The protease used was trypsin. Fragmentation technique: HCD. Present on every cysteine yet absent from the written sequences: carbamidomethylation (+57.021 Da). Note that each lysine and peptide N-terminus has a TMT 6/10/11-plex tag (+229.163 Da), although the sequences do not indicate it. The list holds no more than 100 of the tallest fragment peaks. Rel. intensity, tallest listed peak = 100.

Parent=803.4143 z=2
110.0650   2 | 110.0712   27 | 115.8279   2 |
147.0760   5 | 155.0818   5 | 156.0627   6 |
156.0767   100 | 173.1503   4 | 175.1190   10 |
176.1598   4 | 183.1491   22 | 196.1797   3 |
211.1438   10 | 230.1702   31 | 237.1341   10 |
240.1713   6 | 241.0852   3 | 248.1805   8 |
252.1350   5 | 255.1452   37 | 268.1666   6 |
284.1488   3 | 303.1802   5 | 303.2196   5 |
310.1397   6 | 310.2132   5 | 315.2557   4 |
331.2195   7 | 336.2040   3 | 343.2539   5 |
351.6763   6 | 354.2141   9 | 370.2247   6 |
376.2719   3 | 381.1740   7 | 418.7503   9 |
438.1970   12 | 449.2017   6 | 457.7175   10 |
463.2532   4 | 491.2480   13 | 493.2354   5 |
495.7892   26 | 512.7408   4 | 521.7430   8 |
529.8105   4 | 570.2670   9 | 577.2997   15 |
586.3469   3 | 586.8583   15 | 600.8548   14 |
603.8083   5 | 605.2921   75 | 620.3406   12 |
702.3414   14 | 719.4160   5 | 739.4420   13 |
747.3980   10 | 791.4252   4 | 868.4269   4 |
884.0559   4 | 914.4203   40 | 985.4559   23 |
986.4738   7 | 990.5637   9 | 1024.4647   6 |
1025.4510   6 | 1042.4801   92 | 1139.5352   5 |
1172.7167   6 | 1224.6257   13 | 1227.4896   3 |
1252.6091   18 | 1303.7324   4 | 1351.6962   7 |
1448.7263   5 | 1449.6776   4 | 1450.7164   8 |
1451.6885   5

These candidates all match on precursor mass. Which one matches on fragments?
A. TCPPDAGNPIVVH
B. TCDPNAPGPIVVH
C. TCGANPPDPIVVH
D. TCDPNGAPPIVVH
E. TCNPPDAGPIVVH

Choice E, TCNPPDAGPIVVH. Totals of matched b and y ions: 9 for A, 10 for B, 9 for C, 9 for D and 13 for E.

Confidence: 99%
Identified fragments:
156.0767,y1+
1042.4801,b8+
605.2921,b3+
914.4203,b6+
255.1452,y2+
230.1702,tag ion
110.0712,immonium H
985.4559,b7+
183.1491,internal PI-CO
1252.6091,b10+
577.2997,a3+
702.3414,b4+
1224.6257,a10+
491.2480,b2+
438.1970,internal PPDAG
237.1341,y2-H2O+
211.1438,internal PI
354.2141,y3+
381.1740,internal PPDA
1351.6962,b11+
331.2195,b1+
1024.4647,b8-H2O+
268.1666,internal GPI
310.1397,internal PPD
1025.4510,b8-NH3+
155.0818,internal GP
1139.5352,b9+
303.2196,a1+
310.2132,internal PIV
463.2532,a2+
336.2040,y3-H2O+